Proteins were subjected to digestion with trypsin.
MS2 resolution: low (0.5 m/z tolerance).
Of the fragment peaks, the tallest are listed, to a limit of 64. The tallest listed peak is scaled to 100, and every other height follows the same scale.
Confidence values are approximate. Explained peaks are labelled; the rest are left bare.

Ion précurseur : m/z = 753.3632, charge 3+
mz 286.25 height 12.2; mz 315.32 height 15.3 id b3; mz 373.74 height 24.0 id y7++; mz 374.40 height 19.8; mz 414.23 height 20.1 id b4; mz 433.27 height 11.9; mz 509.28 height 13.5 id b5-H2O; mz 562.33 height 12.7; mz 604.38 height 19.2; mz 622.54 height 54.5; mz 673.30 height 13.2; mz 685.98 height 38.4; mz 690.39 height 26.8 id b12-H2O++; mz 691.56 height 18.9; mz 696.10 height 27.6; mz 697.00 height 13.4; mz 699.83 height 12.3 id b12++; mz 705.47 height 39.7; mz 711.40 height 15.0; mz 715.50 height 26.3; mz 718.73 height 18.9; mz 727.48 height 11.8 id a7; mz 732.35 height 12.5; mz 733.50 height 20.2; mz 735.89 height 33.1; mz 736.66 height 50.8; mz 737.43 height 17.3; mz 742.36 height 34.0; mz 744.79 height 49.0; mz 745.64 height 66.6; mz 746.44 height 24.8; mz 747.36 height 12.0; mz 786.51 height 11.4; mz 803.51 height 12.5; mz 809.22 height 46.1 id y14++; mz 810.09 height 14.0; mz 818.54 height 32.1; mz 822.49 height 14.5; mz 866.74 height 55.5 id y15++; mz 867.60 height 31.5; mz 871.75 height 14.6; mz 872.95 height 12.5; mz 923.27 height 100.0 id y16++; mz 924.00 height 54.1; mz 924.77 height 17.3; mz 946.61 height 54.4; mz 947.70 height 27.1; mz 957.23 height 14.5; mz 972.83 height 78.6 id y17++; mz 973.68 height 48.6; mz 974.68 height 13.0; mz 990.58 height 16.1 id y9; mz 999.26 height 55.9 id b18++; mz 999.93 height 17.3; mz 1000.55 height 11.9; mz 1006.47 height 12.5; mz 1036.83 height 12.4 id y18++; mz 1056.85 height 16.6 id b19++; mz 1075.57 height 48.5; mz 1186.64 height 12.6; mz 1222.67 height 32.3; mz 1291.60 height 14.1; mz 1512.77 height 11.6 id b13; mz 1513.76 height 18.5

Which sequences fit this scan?
1. DAQVIDLEIRDEDPGSKDDK (confidence 0.99)

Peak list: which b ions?
b3, b4, b12, b13, b18 and b19.

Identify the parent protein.
Extended synaptotagmin-2 (A0A8W8NU13), residues 354 to 373; the same sequence is also encoded elsewhere (other genes: 2).

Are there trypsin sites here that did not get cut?
Missed cleavage count: 2; located after R10 and K17.

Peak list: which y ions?
y7, y9, y14, y15, y16, y17 and y18.